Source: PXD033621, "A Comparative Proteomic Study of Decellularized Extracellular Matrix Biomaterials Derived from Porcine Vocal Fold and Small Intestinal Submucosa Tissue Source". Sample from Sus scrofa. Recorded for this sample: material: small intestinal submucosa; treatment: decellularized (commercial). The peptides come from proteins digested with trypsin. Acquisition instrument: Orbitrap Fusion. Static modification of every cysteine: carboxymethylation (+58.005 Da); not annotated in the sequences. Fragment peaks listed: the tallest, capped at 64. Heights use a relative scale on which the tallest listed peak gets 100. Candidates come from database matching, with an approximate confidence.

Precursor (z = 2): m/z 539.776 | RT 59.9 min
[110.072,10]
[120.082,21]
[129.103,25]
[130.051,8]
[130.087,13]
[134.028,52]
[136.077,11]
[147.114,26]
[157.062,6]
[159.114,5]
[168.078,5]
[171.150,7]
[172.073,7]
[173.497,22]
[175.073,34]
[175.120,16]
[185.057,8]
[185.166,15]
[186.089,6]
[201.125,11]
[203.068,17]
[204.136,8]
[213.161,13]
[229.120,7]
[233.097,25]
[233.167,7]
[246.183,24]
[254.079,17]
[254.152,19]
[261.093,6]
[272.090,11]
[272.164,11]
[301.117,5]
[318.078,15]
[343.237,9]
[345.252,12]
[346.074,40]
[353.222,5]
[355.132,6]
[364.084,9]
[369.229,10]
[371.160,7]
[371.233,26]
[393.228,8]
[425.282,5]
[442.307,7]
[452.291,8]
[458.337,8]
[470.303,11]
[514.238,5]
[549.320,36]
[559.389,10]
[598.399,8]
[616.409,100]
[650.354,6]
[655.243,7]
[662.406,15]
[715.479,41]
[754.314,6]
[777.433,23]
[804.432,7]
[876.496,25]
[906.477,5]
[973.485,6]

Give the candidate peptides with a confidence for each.
DSCVGTLVVK
Estimated confidence: 0.99
Other contenders: n/a

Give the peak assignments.
y(1)-H2O 129.10
y(1)-NH3 130.09
y(1) 147.11
a(2) 175.07
b(2)-H2O 185.06
b(2) 203.07
y(2) 246.18
internal-GTL-H2O 254.15
internal-GTL 272.16
y(3) 345.25
b(3)-H2O 346.07
b(3) 364.08
internal-VGTL 371.23
y(4) 458.34
y(5) 559.39
y(6)-H2O 598.40
y(6) 616.41
y(7) 715.48
y(8) 876.50

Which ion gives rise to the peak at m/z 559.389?
m/z 559.389 is identified as y(5), representing the last 5 residues (TLVVK), charge 1+.

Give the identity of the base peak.
The peak at m/z 616.409 belongs to y(6), i.e. the last 6 residues (GTLVVK), charge 1+.